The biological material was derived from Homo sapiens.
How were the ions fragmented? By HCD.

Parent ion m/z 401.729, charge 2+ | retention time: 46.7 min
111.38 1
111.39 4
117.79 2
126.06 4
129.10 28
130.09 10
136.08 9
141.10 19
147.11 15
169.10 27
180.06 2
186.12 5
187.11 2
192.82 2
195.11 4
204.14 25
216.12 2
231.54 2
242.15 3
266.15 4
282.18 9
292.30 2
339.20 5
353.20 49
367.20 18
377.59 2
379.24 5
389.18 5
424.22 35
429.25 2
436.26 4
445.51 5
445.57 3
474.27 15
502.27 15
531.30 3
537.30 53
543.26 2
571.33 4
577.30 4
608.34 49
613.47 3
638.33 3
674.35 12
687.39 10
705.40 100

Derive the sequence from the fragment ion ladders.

The precursor m/z of 401.729 at charge 2+ translates to a neutral mass of 801.443 Da.

From a start of water plus a proton (19.018), the y ions read from the C-terminal end:
y1 147.11: +128.09 = K
y2 204.14: +57.03 = G
y3 367.20: +163.06 = Y
y4 424.22: +57.02 = G
y5 537.30: +113.08 = L/I
y6 608.34: +71.04 = A
y7 705.40: +97.06 = P
Spacing between the final y ion and MH+: 97.05 = P

Take a proton (1.007) as the start and read the b series from the N-terminus:
b2 195.11: +194.10 = perhaps P + P
b3 266.15: +71.04 = A
b4 379.24: +113.09 = L/I
b5 436.26: +57.02 = G
From the final b ion to the whole peptide (MH+ minus water): 348.18 = a gap (residues unknown)

The match is PPALGYGK (calculated mass 801.438 Da). The ladders do not distinguish L from I.

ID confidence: very strong, 99%
Fragment matches:
- 129.10: y1-H2O
- 130.09: y1-NH3
- 136.08: imm. Y
- 141.10: int(PA-CO)
- 147.11: y1
- 169.10: int(PA)
- 186.12: y2-H2O
- 187.11: y2-NH3
- 195.11: b2
- 204.14: y2
- 242.15: int(ALG)
- 266.15: b3
- 282.18: int(PAL)
- 339.20: int(PALG)
- 353.20: y7++
- 367.20: y3
- 379.24: b4
- 424.22: y4
- 436.26: b5
- 502.27: int(PALGY)
- 537.30: y5
- 608.34: y6
- 638.33: b7-H2O
- 705.40: y7